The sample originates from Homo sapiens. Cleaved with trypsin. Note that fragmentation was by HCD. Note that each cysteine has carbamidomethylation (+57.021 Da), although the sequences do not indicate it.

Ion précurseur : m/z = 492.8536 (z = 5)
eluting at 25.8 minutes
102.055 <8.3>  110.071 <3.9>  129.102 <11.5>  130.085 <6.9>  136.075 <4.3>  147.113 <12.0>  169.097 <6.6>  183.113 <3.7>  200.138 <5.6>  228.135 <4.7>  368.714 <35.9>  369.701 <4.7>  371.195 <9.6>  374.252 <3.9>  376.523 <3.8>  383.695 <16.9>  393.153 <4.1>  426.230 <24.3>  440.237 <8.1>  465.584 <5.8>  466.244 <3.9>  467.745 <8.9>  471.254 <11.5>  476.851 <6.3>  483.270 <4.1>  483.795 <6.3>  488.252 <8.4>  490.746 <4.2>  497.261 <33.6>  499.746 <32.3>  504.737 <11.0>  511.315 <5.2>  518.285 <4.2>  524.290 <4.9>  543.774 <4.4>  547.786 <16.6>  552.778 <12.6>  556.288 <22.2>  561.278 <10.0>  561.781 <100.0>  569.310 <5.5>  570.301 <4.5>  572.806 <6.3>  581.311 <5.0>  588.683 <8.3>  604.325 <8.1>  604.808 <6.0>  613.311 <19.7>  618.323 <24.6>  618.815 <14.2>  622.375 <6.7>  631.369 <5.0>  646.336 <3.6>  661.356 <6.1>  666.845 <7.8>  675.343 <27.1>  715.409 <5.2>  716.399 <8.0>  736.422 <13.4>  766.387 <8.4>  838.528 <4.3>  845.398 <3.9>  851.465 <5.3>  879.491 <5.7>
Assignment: ELRETHLNELNIM(ox)DPQHRAK (prob. 99%)
Precursor error: -0.9 ppm
Cleavages seen: 12 of 19
Protein match: SAM and SH3 domain-containing protein 3 (SASH3, O75995)
Residues: 286-305
Species: Homo sapiens
Matched peaks: 561.781: b9²⁺ | 368.714: y6²⁺ | 497.261: b8²⁺ | 499.746: y8²⁺ | 675.343: b11²⁺ | 618.323: b10²⁺ | 426.230: y7²⁺ | 556.288: y9²⁺ | 613.311: y10²⁺ | 383.695: b6²⁺ | 736.422: y6 | 552.778: b9-H2O²⁺ | 147.113: y1 | 129.102: y1-H2O | 371.195: y9³⁺ | 467.745: y8-CH4SO²⁺ | 766.387: b6 | 488.252: int. LNIM(ox) | 102.055: a1 | 440.237: b7²⁺ | 130.085: y1-NH3 | 200.138: y2-H2O | 511.315: y4 | 581.311: y10-CH4SO²⁺ | 524.290: y9-CH4SO²⁺ | 228.135: int. LN | 490.746: y8-H2O²⁺ | 466.244: int. THLN | 374.252: y3 | 110.071: imm(H)